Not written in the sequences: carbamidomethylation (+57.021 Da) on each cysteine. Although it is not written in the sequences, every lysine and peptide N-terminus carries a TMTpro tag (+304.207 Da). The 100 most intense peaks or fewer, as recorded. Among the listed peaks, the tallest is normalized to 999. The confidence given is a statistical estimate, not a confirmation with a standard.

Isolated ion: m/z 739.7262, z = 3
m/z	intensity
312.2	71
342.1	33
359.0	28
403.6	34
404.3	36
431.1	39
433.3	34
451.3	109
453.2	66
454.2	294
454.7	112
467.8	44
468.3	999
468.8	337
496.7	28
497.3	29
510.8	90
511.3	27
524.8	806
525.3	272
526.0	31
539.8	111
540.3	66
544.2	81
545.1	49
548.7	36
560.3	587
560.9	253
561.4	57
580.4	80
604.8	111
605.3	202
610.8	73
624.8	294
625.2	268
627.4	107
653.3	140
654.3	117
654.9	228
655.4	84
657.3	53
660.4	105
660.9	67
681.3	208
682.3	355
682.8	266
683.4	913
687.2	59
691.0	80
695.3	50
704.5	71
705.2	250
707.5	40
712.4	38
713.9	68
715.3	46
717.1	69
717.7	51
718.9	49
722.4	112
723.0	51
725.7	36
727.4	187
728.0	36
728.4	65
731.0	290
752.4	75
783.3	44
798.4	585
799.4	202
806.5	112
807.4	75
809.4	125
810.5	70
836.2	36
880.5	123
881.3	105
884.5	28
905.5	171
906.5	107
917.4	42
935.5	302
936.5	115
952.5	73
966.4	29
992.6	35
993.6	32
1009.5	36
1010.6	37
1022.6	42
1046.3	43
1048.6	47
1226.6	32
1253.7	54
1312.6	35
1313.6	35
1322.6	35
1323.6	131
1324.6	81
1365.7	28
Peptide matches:
  SLTEAVSDTEAGVLLDHR: good
Mods: only the fixed ones
Precursor mass error: -1.9 ppm
Matched intensity: 12%
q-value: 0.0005
From protein: 2,5-dioxovalerate dehydrogenase (KY5_1790c, A0A291Q5J3)
Residues: 281-298
Organism: Streptomyces formicae
Measured neutral mass: 2216.157 Da
Stretches of unproven order: S1-V6, D8-T9, L15-D16, H17-R18
Explained peaks: 312.2 -> y2, 540.3 -> y4, 653.3 -> y5, 660.4 -> b10-H2O²⁺, 705.2 -> b11²⁺, 752.4 -> y6, 806.5 -> b5 or y15²⁺, 809.4 -> y7, 810.5 -> y7 isotope, 880.5 -> y8, 905.5 -> b6, 906.5 -> b6 isotope, 992.6 -> b7, 1009.5 -> y9, 1312.6 -> y12, 1313.6 -> y12 isotope

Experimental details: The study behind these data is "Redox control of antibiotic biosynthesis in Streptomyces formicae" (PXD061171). The sample is from Streptomyces formicae. Enzymatic digestion was performed using trypsin. Fragmentation was carried out by CID, with Orbitrap Eclipse as the instrument. Fragments were measured at unit resolution, so match them within 0.5 m/z.